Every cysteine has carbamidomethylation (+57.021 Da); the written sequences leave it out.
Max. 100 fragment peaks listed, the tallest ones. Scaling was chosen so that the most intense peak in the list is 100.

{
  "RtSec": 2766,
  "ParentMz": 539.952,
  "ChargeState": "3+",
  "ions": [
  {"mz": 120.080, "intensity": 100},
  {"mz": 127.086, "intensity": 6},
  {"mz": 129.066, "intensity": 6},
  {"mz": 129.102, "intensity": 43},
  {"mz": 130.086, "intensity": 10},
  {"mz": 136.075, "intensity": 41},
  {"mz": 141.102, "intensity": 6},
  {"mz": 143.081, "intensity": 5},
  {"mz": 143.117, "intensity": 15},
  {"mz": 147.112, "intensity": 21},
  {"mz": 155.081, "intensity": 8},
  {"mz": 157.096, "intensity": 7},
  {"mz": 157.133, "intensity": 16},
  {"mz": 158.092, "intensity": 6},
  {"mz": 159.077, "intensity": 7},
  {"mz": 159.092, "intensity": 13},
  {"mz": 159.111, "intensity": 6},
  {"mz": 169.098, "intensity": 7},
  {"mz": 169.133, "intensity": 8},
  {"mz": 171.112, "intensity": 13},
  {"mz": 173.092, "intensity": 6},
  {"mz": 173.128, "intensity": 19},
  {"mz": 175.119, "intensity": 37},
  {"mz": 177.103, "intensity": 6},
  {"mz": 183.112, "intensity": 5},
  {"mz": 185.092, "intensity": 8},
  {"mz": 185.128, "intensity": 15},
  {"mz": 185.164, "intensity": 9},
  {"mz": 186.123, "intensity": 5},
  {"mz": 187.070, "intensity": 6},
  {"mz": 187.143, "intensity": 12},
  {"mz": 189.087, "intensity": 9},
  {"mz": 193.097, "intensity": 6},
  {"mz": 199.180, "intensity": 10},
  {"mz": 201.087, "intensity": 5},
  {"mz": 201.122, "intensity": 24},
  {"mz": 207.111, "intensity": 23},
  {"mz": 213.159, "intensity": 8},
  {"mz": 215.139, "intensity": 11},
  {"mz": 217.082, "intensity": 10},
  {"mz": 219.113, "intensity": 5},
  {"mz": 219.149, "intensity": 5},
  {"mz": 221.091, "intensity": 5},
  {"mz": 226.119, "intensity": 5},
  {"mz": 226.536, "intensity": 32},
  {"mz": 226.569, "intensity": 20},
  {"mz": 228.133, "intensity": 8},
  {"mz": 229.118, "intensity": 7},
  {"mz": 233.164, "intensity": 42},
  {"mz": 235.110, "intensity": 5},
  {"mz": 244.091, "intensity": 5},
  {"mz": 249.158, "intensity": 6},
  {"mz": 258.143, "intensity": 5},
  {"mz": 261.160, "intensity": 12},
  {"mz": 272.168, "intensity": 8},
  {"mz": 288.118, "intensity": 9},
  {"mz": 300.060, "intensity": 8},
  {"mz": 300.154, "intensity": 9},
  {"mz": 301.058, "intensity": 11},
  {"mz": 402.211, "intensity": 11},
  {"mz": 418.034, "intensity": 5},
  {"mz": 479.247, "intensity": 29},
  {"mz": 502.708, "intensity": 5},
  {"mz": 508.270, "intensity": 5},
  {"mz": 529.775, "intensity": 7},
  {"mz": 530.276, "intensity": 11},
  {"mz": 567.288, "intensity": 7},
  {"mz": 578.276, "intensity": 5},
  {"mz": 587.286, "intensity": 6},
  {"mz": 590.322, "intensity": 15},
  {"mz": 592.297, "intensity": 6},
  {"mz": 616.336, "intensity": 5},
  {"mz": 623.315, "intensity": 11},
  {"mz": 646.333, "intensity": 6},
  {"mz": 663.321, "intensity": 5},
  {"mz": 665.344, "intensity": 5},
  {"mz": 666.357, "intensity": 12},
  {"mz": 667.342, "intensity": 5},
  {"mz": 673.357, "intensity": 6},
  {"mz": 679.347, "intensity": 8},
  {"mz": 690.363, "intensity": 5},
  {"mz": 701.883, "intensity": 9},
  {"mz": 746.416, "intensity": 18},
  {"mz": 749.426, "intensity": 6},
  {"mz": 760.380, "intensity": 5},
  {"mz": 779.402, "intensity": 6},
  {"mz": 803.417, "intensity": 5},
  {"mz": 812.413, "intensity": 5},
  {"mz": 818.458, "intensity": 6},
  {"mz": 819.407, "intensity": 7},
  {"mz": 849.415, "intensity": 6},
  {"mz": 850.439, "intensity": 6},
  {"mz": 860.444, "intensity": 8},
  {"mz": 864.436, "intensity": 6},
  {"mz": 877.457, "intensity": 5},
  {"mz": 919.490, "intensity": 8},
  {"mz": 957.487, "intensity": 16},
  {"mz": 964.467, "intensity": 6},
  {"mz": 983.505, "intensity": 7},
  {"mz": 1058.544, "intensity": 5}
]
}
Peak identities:
imm(F)	120.080
imm(Y)	136.075
y1-NH3	158.092
y1	175.119
a2	233.164
b2	261.160
internal ADT	288.118
internal IAD	300.154
y6++	402.211
y8++	479.247
y9++	529.775
y4	567.288
y10-H2O++	578.276
y10++	587.286
y5	666.357
y12++	679.347
y6	803.417
y7	860.444
y8	957.487
y9	1058.544
Assignment: FIIADTPGHVQYTR - 0.98
Formula: C74H112N20O21
Calculated mass: 1616.8311 Da
Precursor neutral mass: 1616.834 Da

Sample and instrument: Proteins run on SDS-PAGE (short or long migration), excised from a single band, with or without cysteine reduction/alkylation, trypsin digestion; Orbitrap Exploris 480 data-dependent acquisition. Digestion enzyme: trypsin. Peptides were fragmented with HCD and the spectra were recorded on Orbitrap Exploris 480.